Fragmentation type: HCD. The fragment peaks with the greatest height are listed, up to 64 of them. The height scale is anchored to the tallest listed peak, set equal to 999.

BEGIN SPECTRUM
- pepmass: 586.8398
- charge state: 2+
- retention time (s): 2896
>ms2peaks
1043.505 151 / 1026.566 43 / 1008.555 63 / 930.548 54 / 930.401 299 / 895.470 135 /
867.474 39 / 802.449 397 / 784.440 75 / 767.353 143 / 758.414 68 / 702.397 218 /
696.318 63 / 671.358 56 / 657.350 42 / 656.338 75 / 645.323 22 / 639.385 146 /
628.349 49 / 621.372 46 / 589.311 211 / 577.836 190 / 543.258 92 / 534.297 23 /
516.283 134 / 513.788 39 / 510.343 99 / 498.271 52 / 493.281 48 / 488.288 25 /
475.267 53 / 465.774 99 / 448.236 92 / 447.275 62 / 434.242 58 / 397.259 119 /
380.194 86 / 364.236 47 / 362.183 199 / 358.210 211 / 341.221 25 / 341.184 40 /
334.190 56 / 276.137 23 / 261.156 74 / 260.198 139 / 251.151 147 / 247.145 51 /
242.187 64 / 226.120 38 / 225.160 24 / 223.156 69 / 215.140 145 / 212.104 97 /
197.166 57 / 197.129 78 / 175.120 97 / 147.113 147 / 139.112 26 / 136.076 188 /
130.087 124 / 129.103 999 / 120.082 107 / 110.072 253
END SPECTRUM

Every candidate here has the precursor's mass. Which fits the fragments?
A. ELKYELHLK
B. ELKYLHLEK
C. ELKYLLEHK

ELKYELHLK (A). Matching the b and y ions to the spectrum gives 11 for A, 9 for B and 8 for C.

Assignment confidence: confident, 99%
Marked peaks:
  110.072 imm(H)
  129.103 y1-H2O
  130.087 y1-NH3
  136.076 imm(Y)
  147.113 y1
  215.140 a2
  223.156 LH-CO internal
  242.187 y2-H2O
  251.151 LH internal
  260.198 y2
  362.183 ELH-H2O internal
  364.236 LHL internal
  380.194 ELH internal
  397.259 y3
  448.236 b7-H2O^2+
  465.774 y7^2+
  493.281 ELHL internal
  510.343 y4
  513.788 b8^2+
  516.283 b4-H2O
  534.297 b4
  543.258 YELH internal
  577.836 precursor-H2O^2+
  621.372 y5-H2O
  639.385 y5
  645.323 b5-H2O
  758.414 b6-H2O
  784.440 y6-H2O
  802.449 y6
  895.470 b7-H2O
  930.548 y7
  1008.555 b8-H2O
  1026.566 b8